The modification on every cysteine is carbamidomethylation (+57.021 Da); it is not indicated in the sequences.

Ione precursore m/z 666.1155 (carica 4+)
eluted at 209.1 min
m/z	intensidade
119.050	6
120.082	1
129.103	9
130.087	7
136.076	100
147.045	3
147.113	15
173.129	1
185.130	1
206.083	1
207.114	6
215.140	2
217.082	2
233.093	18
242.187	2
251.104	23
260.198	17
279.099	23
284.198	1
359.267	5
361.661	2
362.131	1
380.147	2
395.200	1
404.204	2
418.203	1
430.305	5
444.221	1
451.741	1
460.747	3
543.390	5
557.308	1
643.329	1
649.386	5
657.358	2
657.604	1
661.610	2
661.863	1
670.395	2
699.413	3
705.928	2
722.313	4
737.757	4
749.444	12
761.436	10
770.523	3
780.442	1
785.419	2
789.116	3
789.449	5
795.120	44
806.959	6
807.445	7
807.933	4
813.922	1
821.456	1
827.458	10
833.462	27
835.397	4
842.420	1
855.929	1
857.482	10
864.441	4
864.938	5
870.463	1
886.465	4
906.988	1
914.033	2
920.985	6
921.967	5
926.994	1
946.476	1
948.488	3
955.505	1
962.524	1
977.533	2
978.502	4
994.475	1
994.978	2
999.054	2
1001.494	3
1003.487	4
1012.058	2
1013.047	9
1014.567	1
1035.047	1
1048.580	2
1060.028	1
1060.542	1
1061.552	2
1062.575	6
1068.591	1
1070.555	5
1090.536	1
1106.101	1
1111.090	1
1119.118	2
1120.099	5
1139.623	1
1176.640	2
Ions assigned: 147.11 y1, 260.20 y2, 359.27 y3, 430.31 y4, 543.39 y5, 770.52 y7, 649.39 y12++, 705.93 y13++, 749.44 y14++, 806.96 y15++, 857.48 y16++, 914.03 y17++, 699.41 y19+++, 737.76 y20+++, 761.44 y21+++, 795.12 y22+++, 833.46 y23+++, 279.10 b2, 380.15 b3, 722.31 b6, 361.66 b6++, 835.40 b7, 418.20 b7++, 948.49 b8, 1003.49 b18++, 1060.03 b19++, 129.10 y1-H2O, 130.09 y1-NH3, 242.19 y2-H2O, 994.48 b18-H2O++, 994.98 b18-NH3++, 251.10 a2, 661.61 prec-H2O++++, 661.86 prec-NH3++++, 185.13 int. LA, 215.14 int. LT, 217.08 int. DT, 284.20 int. LAV, 444.22 int. TADR, 136.08 immonium Y
Sequences that fit:
- YDTADRILTDSIQRAGDNILAVLK (prob. 0.99)
Theoretical neutral mass: 2660.4133 Da
Precursor error: +7.3 ppm
Bonds covered: 19 of 23
Stretches of unproven order: Q13-D17

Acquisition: Source organism: Homo sapiens. Recorded for this sample: method: Q Exactive, LC-MS/MS. The protease used was trypsin. The fragmentation method was HCD.